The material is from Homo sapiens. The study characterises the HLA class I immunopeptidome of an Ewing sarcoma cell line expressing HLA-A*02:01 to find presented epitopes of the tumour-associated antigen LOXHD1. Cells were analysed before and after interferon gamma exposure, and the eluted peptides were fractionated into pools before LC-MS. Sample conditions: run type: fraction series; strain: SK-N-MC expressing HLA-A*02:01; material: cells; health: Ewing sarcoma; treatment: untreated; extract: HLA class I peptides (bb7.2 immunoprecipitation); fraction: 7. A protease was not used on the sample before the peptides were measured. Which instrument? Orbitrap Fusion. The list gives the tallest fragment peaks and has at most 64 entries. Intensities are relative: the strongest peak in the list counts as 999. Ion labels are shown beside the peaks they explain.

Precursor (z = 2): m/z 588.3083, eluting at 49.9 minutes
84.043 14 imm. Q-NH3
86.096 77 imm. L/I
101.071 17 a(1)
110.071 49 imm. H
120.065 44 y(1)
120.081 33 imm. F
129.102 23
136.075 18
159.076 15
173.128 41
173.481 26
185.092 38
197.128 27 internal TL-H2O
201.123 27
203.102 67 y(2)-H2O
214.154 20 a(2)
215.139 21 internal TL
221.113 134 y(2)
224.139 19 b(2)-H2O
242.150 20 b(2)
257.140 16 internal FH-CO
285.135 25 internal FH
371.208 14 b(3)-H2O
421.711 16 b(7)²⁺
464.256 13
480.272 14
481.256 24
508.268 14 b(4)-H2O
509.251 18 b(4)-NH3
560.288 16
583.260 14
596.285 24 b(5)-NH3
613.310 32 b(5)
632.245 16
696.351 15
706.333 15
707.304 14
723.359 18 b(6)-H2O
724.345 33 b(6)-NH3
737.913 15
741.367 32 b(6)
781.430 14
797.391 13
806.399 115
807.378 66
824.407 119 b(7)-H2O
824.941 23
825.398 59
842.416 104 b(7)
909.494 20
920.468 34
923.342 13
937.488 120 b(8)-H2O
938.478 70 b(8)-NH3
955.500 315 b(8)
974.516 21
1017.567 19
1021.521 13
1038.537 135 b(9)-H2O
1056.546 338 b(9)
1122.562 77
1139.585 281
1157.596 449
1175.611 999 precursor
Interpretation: QLFHSQTLTT
Confidence in the match: 99%
Chemical formula: C52H82N14O17 | Precursor error: +3.2 ppm | Explained intensity: 66% | Backbone bonds with an ion: 6 of 9 | Protein: TATA-box-binding protein (TBP, P20226) | Position in protein: 120-129 | Protein's organism: Homo sapiens | Order not shown by the fragments: Q1-L2, F3-S5